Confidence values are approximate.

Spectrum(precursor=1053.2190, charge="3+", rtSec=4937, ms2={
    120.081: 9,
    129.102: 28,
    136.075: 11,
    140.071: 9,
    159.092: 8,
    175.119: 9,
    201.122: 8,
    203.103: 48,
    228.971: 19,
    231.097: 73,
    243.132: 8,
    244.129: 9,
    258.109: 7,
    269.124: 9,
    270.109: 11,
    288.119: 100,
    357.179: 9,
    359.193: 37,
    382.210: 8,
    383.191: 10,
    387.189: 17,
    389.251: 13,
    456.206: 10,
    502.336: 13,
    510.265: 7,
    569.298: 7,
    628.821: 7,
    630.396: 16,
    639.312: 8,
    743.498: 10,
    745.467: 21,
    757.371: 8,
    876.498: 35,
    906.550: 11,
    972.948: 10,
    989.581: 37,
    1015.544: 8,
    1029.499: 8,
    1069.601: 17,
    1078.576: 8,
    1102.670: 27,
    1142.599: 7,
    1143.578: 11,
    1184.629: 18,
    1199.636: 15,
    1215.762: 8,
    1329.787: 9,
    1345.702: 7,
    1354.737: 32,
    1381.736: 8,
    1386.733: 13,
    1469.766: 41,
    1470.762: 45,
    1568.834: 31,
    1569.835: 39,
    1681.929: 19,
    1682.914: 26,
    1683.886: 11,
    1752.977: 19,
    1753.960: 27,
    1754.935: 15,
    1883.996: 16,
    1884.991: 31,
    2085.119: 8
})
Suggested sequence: TEGVSTSVIEASIMALVDGLDYYLQLNKK [99%]
Molecular formula: C140H229N33O47S | Calculated mass: 3156.6264 Da | Backbone bonds with an ion: 15 of 28 | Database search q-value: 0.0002 | Measured neutral mass: 3156.635 Da | Order taken from the database: T1-E2, S5-I9, E10-I13, M14-A15, G19-L20, Y23-L24, N27-K29
Peak labels: 389.251 y3, 502.336 y4, 630.396 y5, 906.550 y7, 1069.601 y8, 1184.629 y9, 1354.737 y11, 1469.766 y12, 1568.834 y13, 1681.929 y14, 1883.996 y16, 1142.599 y20^2+, 231.097 b2, 288.119 b3, 387.189 b4, 129.102 y1-H2O, 270.109 b3-H2O, 456.206 b5-H2O, 203.103 a2, 359.193 a4, 201.122 internal-SI, 243.132 internal-IE, 244.129 internal-GVS, 136.075 immonium Y, 1470.762 y12 13C, 1569.835 y13 13C, 1884.991 y16 13C

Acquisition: The sample: organism: Metallosphaera javensis; material: whole cells; treatment: none (host monoculture). The peptides result from digestion with trypsin. Instrument used: Orbitrap Exploris 480. Fragmentation used: HCD.